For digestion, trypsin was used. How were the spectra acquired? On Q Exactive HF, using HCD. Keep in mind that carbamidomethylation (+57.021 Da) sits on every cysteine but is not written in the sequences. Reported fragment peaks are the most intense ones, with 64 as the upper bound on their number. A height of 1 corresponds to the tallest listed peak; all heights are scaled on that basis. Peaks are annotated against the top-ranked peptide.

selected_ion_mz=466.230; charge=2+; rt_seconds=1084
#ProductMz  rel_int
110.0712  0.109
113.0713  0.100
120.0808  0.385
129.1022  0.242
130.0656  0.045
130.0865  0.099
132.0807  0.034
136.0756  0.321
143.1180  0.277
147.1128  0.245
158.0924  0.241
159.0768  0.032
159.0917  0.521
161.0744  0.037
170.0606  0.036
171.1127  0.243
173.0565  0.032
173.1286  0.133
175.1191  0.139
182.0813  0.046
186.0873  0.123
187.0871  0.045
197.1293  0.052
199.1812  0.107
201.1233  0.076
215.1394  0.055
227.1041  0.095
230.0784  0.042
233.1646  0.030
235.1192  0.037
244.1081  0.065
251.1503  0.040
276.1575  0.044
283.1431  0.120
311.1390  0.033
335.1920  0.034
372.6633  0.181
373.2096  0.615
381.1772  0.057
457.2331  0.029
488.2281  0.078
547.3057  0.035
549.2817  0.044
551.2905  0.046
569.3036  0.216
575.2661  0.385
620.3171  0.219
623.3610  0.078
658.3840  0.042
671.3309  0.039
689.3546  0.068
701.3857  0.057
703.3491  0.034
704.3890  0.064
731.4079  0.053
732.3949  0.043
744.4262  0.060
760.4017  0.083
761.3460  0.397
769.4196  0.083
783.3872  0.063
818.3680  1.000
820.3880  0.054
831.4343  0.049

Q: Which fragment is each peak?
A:
| m/z | ion |
|---|---|
| 129.1022 | y1-H2O |
| 130.0865 | y1-NH3 |
| 143.1180 | a2 |
| 147.1128 | y1 |
| 159.0917 | immonium W |
| 171.1127 | b2 |
| 227.1041 | int PE |
| 244.1081 | int GW |
| 276.1575 | y2 |
| 372.6633 | y6-NH3 2+ |
| 373.2096 | y3 |
| 381.1772 | y6 2+ |
| 575.2661 | y5 |
| 761.3460 | y6 |
| 818.3680 | y7 |

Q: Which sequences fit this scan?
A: LGWSDPEK
Confidence in the match: 99%
Other contenders: none